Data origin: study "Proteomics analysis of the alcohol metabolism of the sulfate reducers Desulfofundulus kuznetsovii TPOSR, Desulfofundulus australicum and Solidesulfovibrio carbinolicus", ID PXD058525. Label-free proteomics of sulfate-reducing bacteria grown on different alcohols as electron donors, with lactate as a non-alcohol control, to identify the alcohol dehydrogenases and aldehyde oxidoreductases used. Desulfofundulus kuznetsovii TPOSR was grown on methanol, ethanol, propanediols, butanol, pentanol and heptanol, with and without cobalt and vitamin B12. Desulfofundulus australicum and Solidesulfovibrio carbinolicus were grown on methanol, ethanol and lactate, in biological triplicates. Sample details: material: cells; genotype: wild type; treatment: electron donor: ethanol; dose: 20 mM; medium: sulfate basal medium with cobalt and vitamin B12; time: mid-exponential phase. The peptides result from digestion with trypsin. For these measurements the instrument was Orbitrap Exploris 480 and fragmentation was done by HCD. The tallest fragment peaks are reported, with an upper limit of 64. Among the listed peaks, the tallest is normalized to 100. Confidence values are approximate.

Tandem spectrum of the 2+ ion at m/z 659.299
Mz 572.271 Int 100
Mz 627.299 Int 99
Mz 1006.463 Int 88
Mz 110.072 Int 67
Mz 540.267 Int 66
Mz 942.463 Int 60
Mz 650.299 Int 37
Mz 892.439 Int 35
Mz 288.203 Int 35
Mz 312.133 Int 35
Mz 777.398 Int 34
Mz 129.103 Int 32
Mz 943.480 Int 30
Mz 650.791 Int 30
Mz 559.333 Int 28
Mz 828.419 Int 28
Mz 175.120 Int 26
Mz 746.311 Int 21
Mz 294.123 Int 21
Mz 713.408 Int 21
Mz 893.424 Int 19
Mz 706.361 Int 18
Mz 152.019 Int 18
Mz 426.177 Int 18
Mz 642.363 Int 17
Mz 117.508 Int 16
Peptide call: SSHNDAM[+15.9949]AAELR, 0.99
Mods: oxidation on M7; Monoisotopic mass: 1316.5779 Da; Residues whose order the peaks leave open: A8-E10
Fragment ions:
  572.271 y10^2+
  627.299 prec-64^2+
  1006.463 y9
  110.072 imm(H)
  540.267 y10-64^2+
  650.299 prec-18^2+
  892.439 y8
  288.203 y2
  312.133 b3
  777.398 y7
  650.791 prec-17^2+
  559.333 y5
  175.120 y1
  294.123 b3-18
  706.361 y6
  426.177 b4
  642.363 y6-64